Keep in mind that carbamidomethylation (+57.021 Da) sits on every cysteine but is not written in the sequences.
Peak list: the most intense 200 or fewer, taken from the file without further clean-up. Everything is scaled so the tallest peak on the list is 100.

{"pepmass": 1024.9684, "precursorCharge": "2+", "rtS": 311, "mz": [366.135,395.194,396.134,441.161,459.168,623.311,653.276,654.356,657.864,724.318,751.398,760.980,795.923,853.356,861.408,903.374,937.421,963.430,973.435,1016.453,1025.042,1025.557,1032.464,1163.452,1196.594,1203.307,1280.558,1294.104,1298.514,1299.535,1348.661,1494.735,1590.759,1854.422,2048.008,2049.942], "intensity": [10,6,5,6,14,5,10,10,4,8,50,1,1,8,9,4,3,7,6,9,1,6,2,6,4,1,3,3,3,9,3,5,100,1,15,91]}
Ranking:
1. EEAEPPAEETSQPPPSEPK - 90%
Formula: C87H133N21O36 | Matched intensity: 53% | Cleavages seen: 6 of 18 | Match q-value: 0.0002 | Protein match: Hypoxia up-regulated protein 1 (Hyou1, Q9JKR6) | Order not shown by the fragments: E1-E4, E9-Q12, P14-K19
Ions assigned:
395.194 → int AEPP
441.161 → b4-18
459.168 → b4
653.276 → b6
654.356 → y6
724.318 → b7
751.398 → y7
853.356 → b8
1016.453 → precursor-17^2
1196.594 → y11
1298.514 → b12
1590.759 → y15

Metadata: Source species: Mus musculus. Sperm lysed in 6 M urea, methanol-chloroform precipitation, Rapigest, DTT reduction, iodoacetamide alkylation, in-solution trypsin digestion, C18 tip cleanup; nanoLC C18 18-min gradient on timsTOF Pro, positive mode. Sample conditions: material: sperm; genotype: wild type; extract: urea lysate, trypsin digest. Protein cleavage by trypsin. Spectra were acquired on timsTOF Pro.